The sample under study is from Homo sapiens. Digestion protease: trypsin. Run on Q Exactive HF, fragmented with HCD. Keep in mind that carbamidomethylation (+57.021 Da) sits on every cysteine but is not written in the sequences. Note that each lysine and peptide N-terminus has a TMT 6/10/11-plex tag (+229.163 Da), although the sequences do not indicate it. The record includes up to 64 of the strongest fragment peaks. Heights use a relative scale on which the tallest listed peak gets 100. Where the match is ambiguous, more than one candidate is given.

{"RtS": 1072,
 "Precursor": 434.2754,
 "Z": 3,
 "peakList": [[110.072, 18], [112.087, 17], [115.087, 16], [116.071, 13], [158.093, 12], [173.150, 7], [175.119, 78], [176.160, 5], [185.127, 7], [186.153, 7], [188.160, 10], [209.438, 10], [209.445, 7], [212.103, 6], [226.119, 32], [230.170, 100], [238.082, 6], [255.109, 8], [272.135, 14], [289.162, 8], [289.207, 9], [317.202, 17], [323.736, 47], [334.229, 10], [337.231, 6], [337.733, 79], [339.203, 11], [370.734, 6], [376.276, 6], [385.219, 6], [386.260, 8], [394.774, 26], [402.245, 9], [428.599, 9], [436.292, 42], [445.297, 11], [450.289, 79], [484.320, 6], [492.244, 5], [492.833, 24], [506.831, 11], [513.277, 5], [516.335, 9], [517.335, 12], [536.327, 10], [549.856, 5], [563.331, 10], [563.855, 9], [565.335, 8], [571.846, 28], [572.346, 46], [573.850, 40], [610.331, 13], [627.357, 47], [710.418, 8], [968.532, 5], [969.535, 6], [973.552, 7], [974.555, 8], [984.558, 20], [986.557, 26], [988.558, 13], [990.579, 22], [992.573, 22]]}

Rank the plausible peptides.
1) SKPQLNR - 99%

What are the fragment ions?
175.119 is y1 | 289.162 is y2 | 402.245 is y3 | 627.357 is y5 | 317.202 is b1 | 337.733 is b2++ | 386.260 is b3++ | 450.289 is b4++ | 506.831 is b5++ | 563.855 is b6++ | 158.093 is y1-NH3 | 272.135 is y2-NH3 | 385.219 is y3-NH3 | 513.277 is y4-NH3 | 610.331 is y5-NH3 | 289.207 is a1 | 428.599 is precursor-NH3+++ | 339.203 is PQL internal | 112.087 is imm. R-NH3 | 230.170 is cleaved tag